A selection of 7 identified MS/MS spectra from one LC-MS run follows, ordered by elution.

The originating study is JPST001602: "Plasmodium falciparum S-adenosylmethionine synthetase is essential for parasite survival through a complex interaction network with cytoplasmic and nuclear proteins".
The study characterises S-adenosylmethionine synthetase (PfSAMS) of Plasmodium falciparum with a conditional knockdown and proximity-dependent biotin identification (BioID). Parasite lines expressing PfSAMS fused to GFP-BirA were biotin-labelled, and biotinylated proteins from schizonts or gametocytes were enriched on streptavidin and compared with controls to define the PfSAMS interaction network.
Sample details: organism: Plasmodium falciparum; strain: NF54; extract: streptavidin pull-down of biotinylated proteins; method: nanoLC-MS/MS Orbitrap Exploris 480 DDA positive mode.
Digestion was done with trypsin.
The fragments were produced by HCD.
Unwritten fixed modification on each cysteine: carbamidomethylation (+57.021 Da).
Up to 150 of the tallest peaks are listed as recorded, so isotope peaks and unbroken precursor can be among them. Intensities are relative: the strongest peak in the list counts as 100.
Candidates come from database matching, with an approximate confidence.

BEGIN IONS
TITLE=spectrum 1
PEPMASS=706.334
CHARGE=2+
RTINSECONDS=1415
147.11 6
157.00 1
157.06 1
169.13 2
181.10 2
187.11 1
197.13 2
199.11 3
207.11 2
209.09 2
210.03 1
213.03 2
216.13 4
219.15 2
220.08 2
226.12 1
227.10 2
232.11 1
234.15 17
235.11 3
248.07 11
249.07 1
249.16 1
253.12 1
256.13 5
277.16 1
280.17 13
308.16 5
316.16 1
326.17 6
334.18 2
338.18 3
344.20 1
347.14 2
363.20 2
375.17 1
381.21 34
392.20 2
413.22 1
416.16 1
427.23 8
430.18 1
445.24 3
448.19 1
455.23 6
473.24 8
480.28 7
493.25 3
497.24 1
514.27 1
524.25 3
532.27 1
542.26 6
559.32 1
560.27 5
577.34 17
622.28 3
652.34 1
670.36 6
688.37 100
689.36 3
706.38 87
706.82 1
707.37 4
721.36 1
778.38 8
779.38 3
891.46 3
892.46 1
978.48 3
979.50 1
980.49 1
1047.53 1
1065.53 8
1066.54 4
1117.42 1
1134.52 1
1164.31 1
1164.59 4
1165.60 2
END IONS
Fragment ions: {"147.11": "y1+ +K", "392.20": "y3+ +NM", "493.25": "y4+ +T", "622.28": "y5+ +E", "721.36": "y6+ +V", "778.38": "y7+ +G", "891.46": "y8+ +L", "1065.53": "y10+ +SS", "1164.59": "y11+ +V", "248.07": "b2+ +SC", "347.14": "b3+ +V", "1134.52": "b11+", "375.17": "y3-NH3+", "416.16": "b4-H2O+", "220.08": "a2+", "249.07": "b2+ M+1", "779.38": "y7+ M+1", "892.46": "y8+ M+1", "1066.54": "y10+ M+1", "1165.60": "y11+ M+1"}
Rank 1: SCVSSLGVETNMK [99%]
Calculated monoisotopic mass: 1410.6483 Da | Intensity explained: 14% | Bonds covered: 10 of 12

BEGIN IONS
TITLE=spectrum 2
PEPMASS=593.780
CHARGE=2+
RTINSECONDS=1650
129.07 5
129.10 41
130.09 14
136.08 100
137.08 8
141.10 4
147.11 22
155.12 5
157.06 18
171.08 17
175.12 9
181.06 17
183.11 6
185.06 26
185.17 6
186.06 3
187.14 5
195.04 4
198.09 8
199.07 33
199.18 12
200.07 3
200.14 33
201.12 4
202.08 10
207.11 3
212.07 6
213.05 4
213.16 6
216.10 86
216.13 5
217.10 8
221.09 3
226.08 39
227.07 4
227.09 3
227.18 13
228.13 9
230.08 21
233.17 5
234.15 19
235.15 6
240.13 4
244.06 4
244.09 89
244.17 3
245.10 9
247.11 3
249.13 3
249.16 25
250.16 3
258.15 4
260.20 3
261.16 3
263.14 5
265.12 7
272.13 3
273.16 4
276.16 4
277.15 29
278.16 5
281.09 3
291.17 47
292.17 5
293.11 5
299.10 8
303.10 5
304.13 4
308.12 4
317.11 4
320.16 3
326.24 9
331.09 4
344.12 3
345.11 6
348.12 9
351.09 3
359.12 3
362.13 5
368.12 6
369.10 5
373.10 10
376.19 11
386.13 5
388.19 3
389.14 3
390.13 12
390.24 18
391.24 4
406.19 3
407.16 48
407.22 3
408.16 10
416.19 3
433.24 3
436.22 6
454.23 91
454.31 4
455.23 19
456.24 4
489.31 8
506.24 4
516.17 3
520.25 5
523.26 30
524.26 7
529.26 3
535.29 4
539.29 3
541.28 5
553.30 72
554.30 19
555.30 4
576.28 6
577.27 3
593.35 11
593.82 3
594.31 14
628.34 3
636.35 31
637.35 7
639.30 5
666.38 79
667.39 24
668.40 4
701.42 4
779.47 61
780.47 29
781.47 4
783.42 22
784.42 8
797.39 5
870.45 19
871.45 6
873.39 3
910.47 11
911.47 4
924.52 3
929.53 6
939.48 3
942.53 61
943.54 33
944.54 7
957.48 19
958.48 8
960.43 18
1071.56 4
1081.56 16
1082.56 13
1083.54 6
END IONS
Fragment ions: {"175.12": "y1+ +R", "376.19": "y3+ +SN", "523.26": "y4+ +F", "636.35": "y5+ +I", "783.42": "y6+ +F", "870.45": "y7+ +S", "957.48": "y8+ +S", "230.08": "b2+ +DN", "317.11": "b3+ +S", "272.13": "y2-NH3+", "506.24": "y4-NH3+", "939.48": "y8-H2O+", "212.07": "b2-H2O+", "213.05": "b2-NH3+", "299.10": "b3-H2O+", "386.13": "b4-H2O+", "202.08": "a2+", "524.26": "y4+ M+1", "637.35": "y5+ M+1", "784.42": "y6+ M+1", "871.45": "y7+ M+1", "958.48": "y8+ M+1"}
Rank 1: DNSSFIFSNR [90%]
Calculated monoisotopic mass: 1185.5415 Da | Intensity explained: 12% | Bonds covered: 7 of 9
Likely also present: NEYLIVYGSK/2 at m/z 593.31, with y1+ 147.11, y2+ 234.15, b2+ 244.09, y3+ 291.17, b3+ 407.16, y4+ 454.23, y5+ 553.30, y6+ 666.38, y7+ 779.47, y8+ 942.53

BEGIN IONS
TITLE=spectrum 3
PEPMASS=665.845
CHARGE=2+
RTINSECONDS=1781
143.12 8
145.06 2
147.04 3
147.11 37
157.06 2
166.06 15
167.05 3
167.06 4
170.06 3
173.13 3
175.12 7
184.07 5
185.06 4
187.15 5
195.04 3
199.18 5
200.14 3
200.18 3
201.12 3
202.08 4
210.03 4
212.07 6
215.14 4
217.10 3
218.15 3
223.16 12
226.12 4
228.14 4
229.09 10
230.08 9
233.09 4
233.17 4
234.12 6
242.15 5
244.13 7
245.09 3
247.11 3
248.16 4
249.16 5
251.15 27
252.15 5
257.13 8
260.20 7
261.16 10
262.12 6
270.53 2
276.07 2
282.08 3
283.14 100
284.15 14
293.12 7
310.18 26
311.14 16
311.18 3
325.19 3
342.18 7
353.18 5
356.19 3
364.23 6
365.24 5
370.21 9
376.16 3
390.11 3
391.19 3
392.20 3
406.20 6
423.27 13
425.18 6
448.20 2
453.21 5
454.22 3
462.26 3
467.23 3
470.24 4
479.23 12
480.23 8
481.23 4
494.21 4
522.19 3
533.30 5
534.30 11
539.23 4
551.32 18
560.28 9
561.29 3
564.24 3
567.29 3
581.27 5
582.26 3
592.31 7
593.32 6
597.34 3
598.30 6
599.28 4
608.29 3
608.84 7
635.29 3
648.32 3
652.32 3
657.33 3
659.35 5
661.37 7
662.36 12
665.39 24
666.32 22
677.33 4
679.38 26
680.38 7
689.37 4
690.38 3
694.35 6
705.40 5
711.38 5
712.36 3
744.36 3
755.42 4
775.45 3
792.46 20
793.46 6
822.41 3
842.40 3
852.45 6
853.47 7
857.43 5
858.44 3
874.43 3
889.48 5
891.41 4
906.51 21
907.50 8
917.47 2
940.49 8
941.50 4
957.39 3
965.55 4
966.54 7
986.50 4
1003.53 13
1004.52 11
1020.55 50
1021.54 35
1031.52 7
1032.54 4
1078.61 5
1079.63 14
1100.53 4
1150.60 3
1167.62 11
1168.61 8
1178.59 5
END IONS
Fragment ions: {"147.11": "y1+ +K", "310.18": "y2+ +Y", "423.27": "y3+ +L", "551.32": "y4+ +Q", "679.38": "y5+ +Q", "792.46": "y6+ +L", "906.51": "y7+ +N", "1020.55": "y8+ +N", "1167.62": "y9+ +F", "311.14": "b2+ +YF", "425.18": "b3+ +N", "539.23": "b4+ +N", "534.30": "y4-NH3+", "662.36": "y5-NH3+", "889.48": "y7-NH3+", "1003.53": "y8-NH3+", "1150.60": "y9-NH3+", "522.19": "b4-NH3+", "635.29": "b5-NH3+", "891.41": "b7-NH3+", "283.14": "a2+", "657.33": "prec-NH3++", "200.14": "NL-CO internal", "228.14": "NL internal", "229.09": "NN internal", "234.12": "FN-CO internal", "242.15": "LQ internal", "257.13": "QQ internal", "262.12": "FN internal", "342.18": "NNL internal", "356.19": "NLQ internal", "370.21": "LQQ internal", "376.16": "FNN internal", "470.24": "NNLQ internal", "284.15": "a2+ M+1", "311.18": "y2+ M+1", "680.38": "y5+ M+1", "793.46": "y6+ M+1", "907.50": "y7+ M+1", "1021.54": "y8+ M+1", "1168.61": "y9+ M+1"}
Rank 1: YFNNLQQLYK [99%]
Calculated monoisotopic mass: 1329.6717 Da | Intensity explained: 49% | Bonds covered: 9 of 9

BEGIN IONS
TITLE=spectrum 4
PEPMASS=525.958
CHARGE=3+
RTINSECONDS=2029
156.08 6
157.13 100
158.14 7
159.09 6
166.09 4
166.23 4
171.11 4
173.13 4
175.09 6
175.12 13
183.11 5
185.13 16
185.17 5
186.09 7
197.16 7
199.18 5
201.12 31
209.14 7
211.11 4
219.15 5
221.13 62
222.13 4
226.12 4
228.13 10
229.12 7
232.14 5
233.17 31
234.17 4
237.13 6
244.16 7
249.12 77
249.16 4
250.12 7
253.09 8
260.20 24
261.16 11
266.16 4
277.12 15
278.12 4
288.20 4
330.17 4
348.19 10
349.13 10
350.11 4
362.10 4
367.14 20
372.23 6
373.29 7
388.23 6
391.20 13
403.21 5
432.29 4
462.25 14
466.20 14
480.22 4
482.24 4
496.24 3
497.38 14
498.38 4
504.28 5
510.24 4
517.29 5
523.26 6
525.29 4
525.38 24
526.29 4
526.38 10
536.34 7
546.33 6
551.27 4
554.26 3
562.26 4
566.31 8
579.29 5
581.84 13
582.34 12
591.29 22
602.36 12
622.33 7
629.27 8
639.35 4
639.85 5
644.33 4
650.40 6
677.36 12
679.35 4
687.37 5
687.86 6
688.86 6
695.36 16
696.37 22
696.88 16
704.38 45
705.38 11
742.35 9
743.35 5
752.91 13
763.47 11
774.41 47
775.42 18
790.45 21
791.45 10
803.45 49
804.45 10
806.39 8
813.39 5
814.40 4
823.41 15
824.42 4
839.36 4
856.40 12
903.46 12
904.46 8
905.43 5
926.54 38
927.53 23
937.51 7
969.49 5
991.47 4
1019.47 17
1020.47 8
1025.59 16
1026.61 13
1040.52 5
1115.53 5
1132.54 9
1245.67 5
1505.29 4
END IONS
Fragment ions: {"260.20": "y2+ +LK", "373.29": "y3+ +L", "536.34": "y4+ +Y", "763.47": "y6+ +LN", "926.54": "y7+ +Y", "1025.59": "y8+ +V", "581.84": "y9++ +H", "639.35": "y10++ +D", "696.37": "y11++ +N", "752.91": "y12++ +L", "185.13": "b2+ +AL", "551.27": "b5+ +NDH", "813.39": "b7+ +VY", "1040.52": "b9+ +LN", "687.37": "y11-H2O++", "687.86": "y11-NH3++", "157.13": "a2+", "523.26": "a5+", "367.14": "NDH internal", "391.20": "YLN internal", "466.20": "NDHV internal", "480.22": "LNDH internal", "504.28": "LNYL internal", "554.26": "YLNY internal", "158.14": "a2+ M+1", "582.34": "y9++ M+1", "639.85": "y10++ M+1", "696.88": "y11++ M+1"}
Rank 1: ALNDHVYLNYLLK [99%]
Calculated monoisotopic mass: 1574.8457 Da | Intensity explained: 27% | Bonds covered: 10 of 12

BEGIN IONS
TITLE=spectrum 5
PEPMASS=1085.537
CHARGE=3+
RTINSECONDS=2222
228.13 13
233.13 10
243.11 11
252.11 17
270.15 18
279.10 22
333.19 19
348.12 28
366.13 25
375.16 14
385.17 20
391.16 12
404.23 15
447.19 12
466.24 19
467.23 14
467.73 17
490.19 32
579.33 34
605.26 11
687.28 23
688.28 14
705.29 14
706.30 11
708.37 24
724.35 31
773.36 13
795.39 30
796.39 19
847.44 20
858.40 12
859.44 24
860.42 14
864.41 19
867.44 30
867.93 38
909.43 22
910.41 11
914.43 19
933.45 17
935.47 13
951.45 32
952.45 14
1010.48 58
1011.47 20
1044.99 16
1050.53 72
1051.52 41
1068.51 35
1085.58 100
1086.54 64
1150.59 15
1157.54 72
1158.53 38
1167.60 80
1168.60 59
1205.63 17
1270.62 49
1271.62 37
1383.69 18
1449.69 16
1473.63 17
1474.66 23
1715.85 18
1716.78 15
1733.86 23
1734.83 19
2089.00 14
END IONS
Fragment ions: {"724.35": "y6+", "909.43": "y8+ +NA", "1010.48": "y9+ +T", "1157.54": "y10+ +F", "1270.62": "y11+ +L", "1383.69": "y12+ +L", "914.43": "y16++", "252.11": "b2+ +NH", "466.24": "b4+ +TI", "579.33": "b5+ +I", "708.37": "b6+ +E", "795.39": "b7+ +S", "1167.60": "b11+", "404.23": "y3-H2O+", "864.41": "b8-H2O+", "951.45": "b9-H2O+", "1050.53": "b10-H2O+", "1150.59": "b11-NH3+", "243.11": "NQ internal", "375.16": "PYN internal", "490.19": "PYND internal", "952.45": "b9-H2O+ M+1", "1011.47": "y9+ M+1", "1158.53": "y10+ M+1", "1168.60": "b11+ M+1", "1271.62": "y11+ M+1"}
Rank 1: NHTIIESSSVVPYNDNTLLFTNAGMNQFK [90%]
Calculated monoisotopic mass: 3253.5714 Da | Intensity explained: 48% | Bonds covered: 13 of 28

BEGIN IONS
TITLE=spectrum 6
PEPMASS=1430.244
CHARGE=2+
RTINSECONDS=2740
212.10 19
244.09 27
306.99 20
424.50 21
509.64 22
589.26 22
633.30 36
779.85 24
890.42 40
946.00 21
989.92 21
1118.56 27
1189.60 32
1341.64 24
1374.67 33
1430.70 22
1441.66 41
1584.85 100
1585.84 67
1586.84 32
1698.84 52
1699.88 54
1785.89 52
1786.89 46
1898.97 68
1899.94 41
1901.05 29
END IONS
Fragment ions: {"1118.56": "y9+", "1189.60": "y10+ +A", "1374.67": "y12+ +NA", "1698.84": "y15+ +NPI", "1785.89": "y16+ +S", "1898.97": "y17+ +L", "244.09": "b2+ +EN", "1786.89": "y16+ M+1"}
Rank 1: ENILQSYILSNPINAACVNELLTNR [90%]
Calculated monoisotopic mass: 2858.4596 Da | Intensity explained: 34% | Bonds covered: 7 of 24

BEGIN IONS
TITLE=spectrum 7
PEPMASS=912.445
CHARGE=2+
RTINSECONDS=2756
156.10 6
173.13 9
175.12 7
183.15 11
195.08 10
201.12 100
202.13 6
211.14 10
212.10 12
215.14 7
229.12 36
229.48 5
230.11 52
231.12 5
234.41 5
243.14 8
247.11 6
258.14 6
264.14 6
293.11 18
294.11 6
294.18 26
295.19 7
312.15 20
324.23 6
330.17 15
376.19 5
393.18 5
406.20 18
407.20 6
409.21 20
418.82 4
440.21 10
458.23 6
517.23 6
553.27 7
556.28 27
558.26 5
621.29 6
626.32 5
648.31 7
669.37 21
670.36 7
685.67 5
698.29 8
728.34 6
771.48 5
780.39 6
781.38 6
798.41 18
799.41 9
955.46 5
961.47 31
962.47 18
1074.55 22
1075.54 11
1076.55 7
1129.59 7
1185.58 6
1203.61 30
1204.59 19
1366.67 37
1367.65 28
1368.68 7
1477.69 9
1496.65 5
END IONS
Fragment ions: {"294.18": "y2+ +FK", "409.21": "y3+ +D", "556.28": "y4+ +F", "669.37": "y5+ +L", "798.41": "y6+ +E", "961.47": "y7+ +Y", "1074.55": "y8+ +L", "1203.61": "y9+ +E", "1366.67": "y10+ +Y", "229.12": "b2+ +DI", "330.17": "b3+ +T", "458.23": "b4+ +Q", "621.29": "b5+ +Y", "780.39": "y6-H2O+", "781.38": "y6-NH3+", "1185.58": "y9-H2O+", "1477.69": "y11-NH3+", "312.15": "b3-H2O+", "440.21": "b4-H2O+", "201.12": "a2+", "212.10": "TQ-H2O internal", "215.14": "IT internal", "230.11": "TQ internal", "243.14": "EL internal", "293.11": "YE internal", "393.18": "TQY internal", "406.20": "YEL internal", "553.27": "YELF internal", "202.13": "a2+ M+1", "231.12": "TQ internal M+1", "295.19": "y2+ M+1", "407.20": "YEL internal M+1", "799.41": "y6+ M+1", "1075.54": "y8+ M+1", "1076.55": "y8+ M+2"}
Rank 1: DITQYELYELFDFK [99%]
Calculated monoisotopic mass: 1822.8665 Da | Intensity explained: 72% | Bonds covered: 11 of 13